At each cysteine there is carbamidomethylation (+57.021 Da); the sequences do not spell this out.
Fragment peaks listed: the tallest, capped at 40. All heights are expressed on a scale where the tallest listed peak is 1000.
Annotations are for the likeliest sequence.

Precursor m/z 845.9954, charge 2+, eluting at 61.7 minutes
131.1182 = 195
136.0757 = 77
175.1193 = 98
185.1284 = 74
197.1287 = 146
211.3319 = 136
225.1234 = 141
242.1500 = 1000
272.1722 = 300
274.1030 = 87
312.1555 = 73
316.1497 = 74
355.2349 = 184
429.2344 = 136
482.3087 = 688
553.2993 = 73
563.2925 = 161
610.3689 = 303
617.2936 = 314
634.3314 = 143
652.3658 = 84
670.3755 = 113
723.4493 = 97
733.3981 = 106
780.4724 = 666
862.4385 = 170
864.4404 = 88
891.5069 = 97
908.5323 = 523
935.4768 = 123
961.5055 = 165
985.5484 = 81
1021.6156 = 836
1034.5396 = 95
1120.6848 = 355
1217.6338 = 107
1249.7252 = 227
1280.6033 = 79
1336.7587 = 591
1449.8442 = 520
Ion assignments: 175.12: y1, 272.17: y2, 482.31: y4, 610.37: y5, 723.45: y6, 780.47: y7, 908.53: y8, 1021.62: y9, 1120.68: y10, 1249.73: y11, 1336.76: y12, 1449.84: y13, 242.15: b2, 355.23: b3, 670.38: b6, 891.51: y8-NH3, 225.12: b2-NH3, 553.30: b5-H2O, 652.37: b6-H2O, 316.15: int. SEV, 429.23: int. LSEV
Match: LQLSEVLQGLQPLPR
P(correct): 0.99
Chemical formula: C76H131N21O22; Calculated monoisotopic mass: 1689.9778 Da; Error: -0.9 ppm; Intensity explained: 75%; Bonds covered: 12 of 14; Organism: Synechocystis sp.; Precursor neutral mass: 1689.976 Da

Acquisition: Source organism: Synechocystis sp. PCC 6803 substr. GT-I. Sample details: strain: PCC 6803 substrain GT-I; material: cells; medium: BG-11; setting: turbidostat photobioreactor, artificial day-night light regime, 7% CO2. Proteolysis: trypsin. Mass spectrometer Q Exactive HF, fragmentation HCD.